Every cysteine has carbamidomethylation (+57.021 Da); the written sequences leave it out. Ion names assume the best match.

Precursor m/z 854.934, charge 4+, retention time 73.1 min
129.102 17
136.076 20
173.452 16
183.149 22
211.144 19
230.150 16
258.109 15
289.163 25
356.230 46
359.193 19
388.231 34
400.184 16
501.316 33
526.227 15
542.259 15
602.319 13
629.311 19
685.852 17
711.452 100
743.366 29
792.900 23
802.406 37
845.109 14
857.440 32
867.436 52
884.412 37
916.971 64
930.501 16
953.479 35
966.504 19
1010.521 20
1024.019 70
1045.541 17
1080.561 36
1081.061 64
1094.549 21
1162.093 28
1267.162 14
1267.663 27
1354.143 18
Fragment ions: 136.076 = imm Y, 183.149 = int PL-CO, 211.144 = int PL, 230.150 = b2, 289.163 = y3, 356.230 = y7++, 359.193 = b3, 388.231 = y4, 501.316 = y5, 526.227 = int PGANGE, 602.319 = int PLYLD, 629.311 = b12++, 685.852 = b13++, 711.452 = y7, 743.366 = b14++, 792.900 = b15++, 845.109 = y23+++, 867.436 = y16++, 884.412 = b9, 916.971 = y17++, 966.504 = y18++, 1024.019 = y19++, 1080.561 = y20++, 1081.061 = y20++ isotope, 1094.549 = b11, 1162.093 = y21++, 1267.162 = y23++, 1267.663 = y23++ isotope
Putative peptide: TKEPGANGEPLYLDVVECYAGKENAPLIVGGR
Chance of being right: 0.90
Calculated mass: 3415.7082 Da; Bond coverage: 13 of 31; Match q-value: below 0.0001; Observed mass: 3415.707 Da

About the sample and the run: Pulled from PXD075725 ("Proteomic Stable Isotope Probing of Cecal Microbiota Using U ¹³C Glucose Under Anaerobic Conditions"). The protein sample was treated with trypsin for digestion. Tandem mass spectra were obtained on Orbitrap Fusion Lumos by means of HCD fragmentation.